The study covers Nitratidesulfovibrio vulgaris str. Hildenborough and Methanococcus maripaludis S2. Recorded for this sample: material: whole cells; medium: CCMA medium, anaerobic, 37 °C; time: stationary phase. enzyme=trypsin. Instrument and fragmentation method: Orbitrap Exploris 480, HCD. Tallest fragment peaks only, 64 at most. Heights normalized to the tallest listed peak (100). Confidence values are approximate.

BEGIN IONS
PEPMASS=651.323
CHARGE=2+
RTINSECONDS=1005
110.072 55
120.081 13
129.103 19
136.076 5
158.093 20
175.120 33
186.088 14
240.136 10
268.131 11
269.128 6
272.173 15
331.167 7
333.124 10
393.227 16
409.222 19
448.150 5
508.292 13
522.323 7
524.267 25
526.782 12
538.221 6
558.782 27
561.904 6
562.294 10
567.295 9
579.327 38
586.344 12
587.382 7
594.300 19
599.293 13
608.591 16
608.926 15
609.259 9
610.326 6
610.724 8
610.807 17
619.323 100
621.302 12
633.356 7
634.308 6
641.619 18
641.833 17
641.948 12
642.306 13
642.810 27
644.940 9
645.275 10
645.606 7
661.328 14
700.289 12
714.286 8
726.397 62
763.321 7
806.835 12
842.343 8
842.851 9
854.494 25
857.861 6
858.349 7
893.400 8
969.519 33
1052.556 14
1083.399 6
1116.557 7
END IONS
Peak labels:
- 175.12: y1
- 409.22: y3
- 508.29: y4
- 579.33: y5
- 726.40: y6
- 854.49: y7
- 969.52: y8
- 1116.56: y9
- 558.78: y9^2+
- 594.30: y10^2+
- 186.09: b2
- 333.12: b3
- 448.15: b4
- 1052.56: y9-CH4SO
- 526.78: y9-CH4SO^2+
- 269.13: b3-CH4SO
- 158.09: a2
- 619.32: prec-CH4SO^2+
- 642.81: prec-NH3^2+
- 120.08: immonium F
- 136.08: immonium Y
ID: NAM[Oxidation]DKFAVAYR
Assignment confidence: 99%
Modifications: oxidation on M3
Chemical formula: C57H88N16O17S
Calculated monoisotopic mass: 1300.6234 Da
Matched intensity: 50%
Cleavages seen: 9 of 10
Protein: Iron-sulfur cluster-binding protein (DVU_3033, Q726S3)
Taxon: Nitratidesulfovibrio vulgaris